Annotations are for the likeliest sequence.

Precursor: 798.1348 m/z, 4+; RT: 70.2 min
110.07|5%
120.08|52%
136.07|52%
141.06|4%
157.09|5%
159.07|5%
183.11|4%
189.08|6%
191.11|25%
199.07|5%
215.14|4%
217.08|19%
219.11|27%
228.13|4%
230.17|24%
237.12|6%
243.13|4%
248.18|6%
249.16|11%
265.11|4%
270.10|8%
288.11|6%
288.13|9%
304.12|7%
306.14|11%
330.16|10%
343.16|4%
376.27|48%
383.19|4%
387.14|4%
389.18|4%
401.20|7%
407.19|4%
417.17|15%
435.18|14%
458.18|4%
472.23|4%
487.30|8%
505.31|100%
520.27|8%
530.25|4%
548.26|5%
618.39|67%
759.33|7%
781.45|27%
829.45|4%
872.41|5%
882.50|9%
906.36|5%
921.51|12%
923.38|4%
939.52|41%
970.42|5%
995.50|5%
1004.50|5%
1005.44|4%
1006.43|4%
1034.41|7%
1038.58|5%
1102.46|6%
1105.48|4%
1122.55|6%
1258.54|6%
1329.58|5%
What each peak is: 376.27: y1 +K[TMT6plex], 505.31: y2 +E, 618.39: y3 +I, 781.45: y4 +Y, 882.50: y5 +T, 939.52: y6 +G, 1038.58: y7 +V, 219.11: b2 +FA, 306.14: b3 +S, 435.18: b4 +E, 548.26: b5 +I, 1005.44: b10, 487.30: y2-H2O, 921.51: y6-H2O, 288.13: b3-H2O, 417.17: b4-H2O, 530.25: b5-H2O, 872.41: b9-H2O, 191.11: a2, 407.19: a4, 520.27: a5, 141.06: int AS-H2O, 157.09: int GV, 159.07: int AS, 189.08: int SE-CO, 199.07: int SE-H2O, 215.14: int EI-CO, 217.08: int SE, 228.13: int QV, 237.12: int TY-CO, 243.13: int EI, 265.11: int TY, 270.10: int ASE-H2O, 288.11: int ASE, 330.16: int SEI, 343.16: int AGVD, 387.14: int GVDD, 401.20: int ASEI, 120.08: imm(F), 136.07: imm(Y), 230.17: intact tag
First choice: FASEIAGVDDLGTTGRGNDM[Oxidation]QVGTYIEK[TMT6plex]
ID confidence: 90%
Modified residues: oxidation on M20 and a TMT 6/10/11-plex tag on K28
Monoisotopic mass: 3188.5499 Da
Error: -12.5 ppm
Matched intensity: 85%
Backbone bonds with an ion: 12 of 27
Protein: NADH-ubiquinone oxidoreductase 75 kDa subunit, mitochondrial (Ndufs1, Q91VD9)
Location: 185-212
Protein's organism: Mus musculus
Precursor neutral mass: 3188.510 Da
Stretches of unproven order: F1-A2, A6-D10, L11-Q21

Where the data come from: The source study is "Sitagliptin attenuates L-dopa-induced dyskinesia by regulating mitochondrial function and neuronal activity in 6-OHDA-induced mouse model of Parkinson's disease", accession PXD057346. Organism of origin: Mus musculus. The study tests whether sitagliptin, an antidiabetic drug, reduces L-dopa-induced dyskinesia in a mouse model of Parkinson's disease made by unilateral 6-OHDA lesion. Lesioned mice received L-dopa with vehicle or with sitagliptin for 11 days, and striatal proteomes were compared by TMT 11-plex labelling with high-pH fractionation. The sample: run type: fraction series; material: striatum; mixed conditions: vehicle + L-dopa and sitagliptin + L-dopa; fraction: fraction 07. Proteolysis was carried out with trypsin. Mass spectrometer Orbitrap Exploris 240, fragmentation HCD.